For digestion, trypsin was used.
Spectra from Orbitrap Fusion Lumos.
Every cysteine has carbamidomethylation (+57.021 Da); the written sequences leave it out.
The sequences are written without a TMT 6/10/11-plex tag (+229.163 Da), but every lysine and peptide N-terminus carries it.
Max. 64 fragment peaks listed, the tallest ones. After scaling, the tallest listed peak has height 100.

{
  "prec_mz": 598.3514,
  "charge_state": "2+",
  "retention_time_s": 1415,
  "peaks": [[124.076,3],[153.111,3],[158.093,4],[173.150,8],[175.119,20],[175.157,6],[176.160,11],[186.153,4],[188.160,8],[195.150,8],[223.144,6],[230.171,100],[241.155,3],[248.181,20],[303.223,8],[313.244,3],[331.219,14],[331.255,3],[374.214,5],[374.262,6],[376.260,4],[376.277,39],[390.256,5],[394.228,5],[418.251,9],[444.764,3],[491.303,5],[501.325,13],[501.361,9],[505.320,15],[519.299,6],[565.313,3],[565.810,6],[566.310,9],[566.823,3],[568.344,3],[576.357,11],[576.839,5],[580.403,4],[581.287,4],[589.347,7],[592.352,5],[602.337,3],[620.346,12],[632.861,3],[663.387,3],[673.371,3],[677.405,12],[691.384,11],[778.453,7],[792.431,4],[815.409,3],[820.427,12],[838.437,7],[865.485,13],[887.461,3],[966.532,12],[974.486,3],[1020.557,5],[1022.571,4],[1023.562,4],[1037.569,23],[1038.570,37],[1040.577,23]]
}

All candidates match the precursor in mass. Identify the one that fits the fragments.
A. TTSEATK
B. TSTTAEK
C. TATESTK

B. The number of matched b and y ions is 6 for A, 12 for B and 4 for C.

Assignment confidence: firm, 99%
Marked peaks: [(376.277, "y1"), (505.320, "y2"), (576.357, "y3"), (677.405, "y4"), (778.453, "y5"), (865.485, "y6"), (331.219, "b1"), (418.251, "b2"), (519.299, "b3"), (620.346, "b4"), (691.384, "b5"), (820.427, "b6"), (602.337, "b4-H2O"), (673.371, "b5-H2O"), (303.223, "a1"), (390.256, "a2"), (491.303, "a3"), (592.352, "a4"), (663.387, "a5"), (792.431, "a6"), (589.347, "precursor-H2O(2+)"), (230.171, "whole tag")]